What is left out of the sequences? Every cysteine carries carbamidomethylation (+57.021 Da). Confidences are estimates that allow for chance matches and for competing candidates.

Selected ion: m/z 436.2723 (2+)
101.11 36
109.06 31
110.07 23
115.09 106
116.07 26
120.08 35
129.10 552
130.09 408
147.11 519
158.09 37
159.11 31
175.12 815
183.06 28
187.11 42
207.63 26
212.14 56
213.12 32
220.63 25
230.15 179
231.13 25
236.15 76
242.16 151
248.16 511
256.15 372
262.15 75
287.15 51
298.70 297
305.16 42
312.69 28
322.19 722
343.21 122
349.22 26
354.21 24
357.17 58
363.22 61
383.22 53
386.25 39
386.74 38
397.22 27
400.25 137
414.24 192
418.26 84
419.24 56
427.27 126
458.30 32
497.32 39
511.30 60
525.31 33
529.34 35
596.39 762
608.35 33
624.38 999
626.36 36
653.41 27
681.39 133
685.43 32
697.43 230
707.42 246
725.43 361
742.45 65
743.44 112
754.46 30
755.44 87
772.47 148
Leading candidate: VSRAPITK
Certainty: very high
Calculated monoisotopic mass: 870.5287 Da | Precursor error: +1.5 ppm | Bond coverage: 7 of 7 | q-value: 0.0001 | Measured neutral mass: 870.530 Da | Order not shown by the fragments: none
Peak assignments:
ion	m/z
y1	147.11
y2	248.16
y4	458.30
y5	529.34
y6	685.43
y7	772.47
y7^2	386.74
b2	187.11
b3	343.21
b4	414.24
b4^2	207.63
b5	511.30
b5^2	256.15
b6	624.38
b6^2	312.69
b7	725.43
b7^2	363.22
y1-18	129.10
y1-17	130.09
y2-18	230.15
y2-17	231.13
y7-18	754.46
y7-17	755.44
b4-17	397.22
b7-18	707.42
b7-18^2	354.21
a2	159.11
a4	386.25
a6	596.39
a7	697.43
p-18^2	427.27
Imm-K	101.11

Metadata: Source species: Homo sapiens. Sample details: material: right atrium biopsy; clinical group: mitral valve regurgitation; fraction: 8. The peptides come from proteins digested with trypsin. Spectra were recorded on Q Exactive using HCD fragmentation.